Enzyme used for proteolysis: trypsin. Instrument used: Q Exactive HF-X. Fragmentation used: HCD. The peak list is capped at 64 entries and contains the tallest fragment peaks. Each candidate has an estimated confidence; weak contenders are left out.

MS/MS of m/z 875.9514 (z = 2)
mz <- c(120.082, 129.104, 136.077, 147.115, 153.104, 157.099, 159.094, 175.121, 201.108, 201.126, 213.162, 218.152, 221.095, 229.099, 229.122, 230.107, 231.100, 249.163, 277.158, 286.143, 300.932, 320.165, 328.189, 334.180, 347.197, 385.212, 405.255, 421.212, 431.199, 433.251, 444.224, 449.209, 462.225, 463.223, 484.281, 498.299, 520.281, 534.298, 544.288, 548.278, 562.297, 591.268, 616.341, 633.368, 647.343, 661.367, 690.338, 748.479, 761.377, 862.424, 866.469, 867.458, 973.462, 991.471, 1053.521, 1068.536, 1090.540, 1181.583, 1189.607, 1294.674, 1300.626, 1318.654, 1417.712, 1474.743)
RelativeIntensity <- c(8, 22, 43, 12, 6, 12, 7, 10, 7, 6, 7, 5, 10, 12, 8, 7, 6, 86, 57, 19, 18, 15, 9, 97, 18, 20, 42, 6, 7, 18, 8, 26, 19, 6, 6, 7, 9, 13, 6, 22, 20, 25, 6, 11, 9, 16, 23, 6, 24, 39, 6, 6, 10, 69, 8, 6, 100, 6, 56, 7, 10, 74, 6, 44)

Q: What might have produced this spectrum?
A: IYGVEVVETAVEDAEK (almost certain, 99%)

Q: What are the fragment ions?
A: 129.104 y1-H2O | 136.077 immonium Y | 147.115 y1 | 157.099 internal GV | 201.126 internal VE-CO | 221.095 internal YG | 229.122 internal VE | 231.100 internal ET | 249.163 a2 | 277.158 b2 | 286.143 internal GVE | 320.165 internal YGV | 328.189 internal VEV | 334.180 b3 | 347.197 y3 | 385.212 internal GVEV | 405.255 a4 | 433.251 b4 | 449.209 internal YGVE | 462.225 y4 | 534.298 a5 | 544.288 b5-H2O | 562.297 b5 | 591.268 y5 | 633.368 a6 | 661.367 b6 | 690.338 y6 | 761.377 y7 | 862.424 y8 | 973.462 y9-H2O | 991.471 y9 | 1090.540 y10 | 1189.607 y11 | 1318.654 y12 | 1417.712 y13 | 1474.743 y14